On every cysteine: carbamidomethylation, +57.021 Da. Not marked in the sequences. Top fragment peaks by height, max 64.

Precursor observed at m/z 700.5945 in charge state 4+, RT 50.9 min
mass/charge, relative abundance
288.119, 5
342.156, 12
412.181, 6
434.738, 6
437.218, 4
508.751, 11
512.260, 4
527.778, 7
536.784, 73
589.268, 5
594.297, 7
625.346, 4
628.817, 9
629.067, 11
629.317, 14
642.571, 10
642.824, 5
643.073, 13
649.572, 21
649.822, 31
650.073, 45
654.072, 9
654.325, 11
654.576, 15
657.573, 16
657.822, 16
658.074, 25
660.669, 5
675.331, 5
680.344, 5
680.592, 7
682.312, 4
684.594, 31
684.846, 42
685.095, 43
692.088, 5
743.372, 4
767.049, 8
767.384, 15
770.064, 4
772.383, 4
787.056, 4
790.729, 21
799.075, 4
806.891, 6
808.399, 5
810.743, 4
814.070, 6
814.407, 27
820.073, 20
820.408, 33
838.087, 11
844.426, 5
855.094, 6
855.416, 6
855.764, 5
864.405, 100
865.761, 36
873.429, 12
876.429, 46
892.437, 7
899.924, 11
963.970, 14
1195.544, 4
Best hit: TADAAAACKRPAAEVEDAKTM[Oxidation]IAVHW (high, 99%)
Elemental formula: C119H191N35O39S2
Monoisotopic mass: 2798.3480 Da
Backbone bonds with an ion: 19 of 25
Source protein: Fe-assimilating protein 1 (h43, Q9LD42)
Protein positions: 262-287
Species: Chlamydomonas reinhardtii
Neutral mass: 2798.349 Da
Residues the ladder does not order: C8-R10, P11-A12, A13-E16
Annotation:
288.119 → b3
342.156 → y2
412.181 → b5-H2O
437.218 → y7 2+
508.751 → b10 2+
512.260 → y4
527.778 → y9-H2O 2+
536.784 → y9 2+
594.297 → y10 2+
625.346 → y5
628.817 → y23 4+
629.067 → y23 4+ isotope
629.317 → y23 4+ 2nd isotope
657.573 → y24 4+
657.822 → y24 4+ isotope
658.074 → y24 4+ 2nd isotope
675.331 → y25 4+
684.594 → prec-CH4SO 4+
684.846 → prec-CH4SO 4+ isotope
685.095 → prec-CH4SO 4+ 2nd isotope
743.372 → y19 3+
767.049 → y20 3+
767.384 → y20 3+ isotope
772.383 → y6
787.056 → b23 3+
790.729 → y21 3+
806.891 → b16 2+
808.399 → y14 2+
814.407 → y22 3+
820.073 → b24 3+
820.408 → b24 3+ isotope
838.087 → y23 3+
855.416 → y7-H2O
864.405 → b17 2+
865.761 → b25 3+
873.429 → y7
876.429 → y24 3+
892.437 → y16 2+
899.924 → b18 2+
963.970 → b19 2+

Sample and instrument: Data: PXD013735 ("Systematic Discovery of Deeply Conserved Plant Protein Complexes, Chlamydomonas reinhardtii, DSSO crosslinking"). organism=Chlamydomonas reinhardtii. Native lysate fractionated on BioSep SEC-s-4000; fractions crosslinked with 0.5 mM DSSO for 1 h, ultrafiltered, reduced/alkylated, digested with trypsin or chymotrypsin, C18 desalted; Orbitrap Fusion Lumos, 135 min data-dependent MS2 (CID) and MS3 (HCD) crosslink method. Cleaved with chymotrypsin. Spectra were acquired by CID fragmentation; the instrument was Orbitrap Fusion Lumos.